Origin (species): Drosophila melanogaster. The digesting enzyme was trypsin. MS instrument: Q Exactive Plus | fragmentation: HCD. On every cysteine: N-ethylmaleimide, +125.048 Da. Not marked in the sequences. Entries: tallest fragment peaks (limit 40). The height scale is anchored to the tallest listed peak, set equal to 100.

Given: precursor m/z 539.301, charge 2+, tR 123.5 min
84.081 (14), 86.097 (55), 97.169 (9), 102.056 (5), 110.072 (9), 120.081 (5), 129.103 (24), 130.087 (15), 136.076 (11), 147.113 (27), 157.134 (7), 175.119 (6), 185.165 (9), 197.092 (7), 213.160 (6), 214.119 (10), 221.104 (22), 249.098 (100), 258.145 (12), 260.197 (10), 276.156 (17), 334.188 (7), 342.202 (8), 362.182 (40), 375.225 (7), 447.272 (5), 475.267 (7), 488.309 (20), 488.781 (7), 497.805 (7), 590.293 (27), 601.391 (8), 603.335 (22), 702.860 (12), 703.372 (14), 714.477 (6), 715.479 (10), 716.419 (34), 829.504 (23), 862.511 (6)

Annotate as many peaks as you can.
147.113: y1 | 276.156: y2 | 375.225: y3 | 488.309: y4 | 603.335: y5 | 716.419: y6 | 829.504: y7 | 249.098: b2 | 362.182: b3 | 475.267: b4 | 590.293: b5 | 703.372: b6 | 129.103: y1-H2O | 130.087: y1-NH3 | 258.145: y2-H2O | 221.104: a2 | 334.188: a3 | 447.272: a4 | 185.165: IV-CO internal | 213.160: IV internal | 342.202: IID internal | 84.081: imm(K-NH3) | 86.097: imm(L/I) | 102.056: imm(E) | 110.072: imm(H)

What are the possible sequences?
[-17.0265]-QHIIDIVEK (confidence 99%)

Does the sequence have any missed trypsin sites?
No.

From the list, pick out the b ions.
b2, b3, b4, b5 and b6.

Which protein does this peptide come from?
Nuclear pore complex protein Nup205 (Nup205, Q8IQV9), residues 1395 to 1403.

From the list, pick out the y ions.
y1, y2, y3, y4, y5, y6 and y7.